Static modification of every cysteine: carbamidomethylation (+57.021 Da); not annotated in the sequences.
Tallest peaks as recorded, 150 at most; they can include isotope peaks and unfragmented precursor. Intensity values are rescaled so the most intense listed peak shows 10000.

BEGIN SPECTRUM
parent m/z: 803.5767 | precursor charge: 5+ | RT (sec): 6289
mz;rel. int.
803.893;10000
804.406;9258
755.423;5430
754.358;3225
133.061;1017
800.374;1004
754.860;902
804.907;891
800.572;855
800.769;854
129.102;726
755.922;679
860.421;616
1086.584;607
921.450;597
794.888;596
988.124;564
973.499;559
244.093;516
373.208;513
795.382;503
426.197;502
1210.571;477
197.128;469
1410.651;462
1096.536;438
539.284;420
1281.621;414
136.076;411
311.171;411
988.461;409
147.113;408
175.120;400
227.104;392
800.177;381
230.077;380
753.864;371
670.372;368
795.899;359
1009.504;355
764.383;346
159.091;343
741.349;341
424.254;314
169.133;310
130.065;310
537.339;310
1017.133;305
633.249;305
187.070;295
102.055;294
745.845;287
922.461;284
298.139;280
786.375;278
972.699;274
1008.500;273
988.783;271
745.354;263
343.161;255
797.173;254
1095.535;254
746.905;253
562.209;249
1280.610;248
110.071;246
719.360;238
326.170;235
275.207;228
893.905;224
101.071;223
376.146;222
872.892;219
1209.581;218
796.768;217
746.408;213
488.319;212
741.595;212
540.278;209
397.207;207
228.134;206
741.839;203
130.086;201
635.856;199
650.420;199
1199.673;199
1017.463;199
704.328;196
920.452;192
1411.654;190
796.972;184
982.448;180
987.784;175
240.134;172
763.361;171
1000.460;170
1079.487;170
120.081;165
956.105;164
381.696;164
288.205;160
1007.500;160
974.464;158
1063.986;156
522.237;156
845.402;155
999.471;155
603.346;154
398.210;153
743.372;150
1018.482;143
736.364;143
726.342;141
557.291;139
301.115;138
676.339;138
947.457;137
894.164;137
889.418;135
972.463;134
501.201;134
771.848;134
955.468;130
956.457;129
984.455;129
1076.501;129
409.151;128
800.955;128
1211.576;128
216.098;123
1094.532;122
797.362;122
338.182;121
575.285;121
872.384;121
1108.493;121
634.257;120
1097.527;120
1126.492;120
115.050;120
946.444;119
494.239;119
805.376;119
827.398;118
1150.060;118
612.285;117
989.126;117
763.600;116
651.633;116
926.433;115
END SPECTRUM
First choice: QSQVHLSWSPAEDHNSPIEKYDIEFEDKEMAPEK [toss-up, 60%]
What each peak is: a(1) = 101.071, imm. E = 102.055, imm. H = 110.071, imm. F = 120.081, y(1)-H2O = 129.102, y(1)-NH3 = 130.086, imm. Y = 136.076, y(1) = 147.113, imm. W = 159.091, b(2) = 216.098, b(6)-H2O^2+ = 338.182, y(3) = 373.208, b(7)-H2O^2+ = 381.696, b(4)-NH3 = 426.197, y(5) = 575.285, y(10)^2+ = 612.285, b(6)-NH3 = 676.339, y(6) = 704.328, b(7)-NH3 = 763.361, p-NH3^5+ = 800.177, p-NH3^5+ M+1 = 800.374, p-NH3^5+ M+2 = 800.572, p-NH3^5+ M+3 = 800.769, y(14)^2+ = 872.384, y(14)^2+ M+1 = 872.892, b(16)-NH3^2+ = 893.905, y(8) = 947.457, y(25)^3+ = 987.784, y(25)^3+ M+1 = 988.124, y(25)^3+ M+2 = 988.461, y(9) = 1076.501

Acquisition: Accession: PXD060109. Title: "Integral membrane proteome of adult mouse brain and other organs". Species: Mus musculus. The sample: genotype: wild type; material: forebrain; extract: integral membrane fraction (carbonate-extracted); time: adult. Cleaved with trypsin.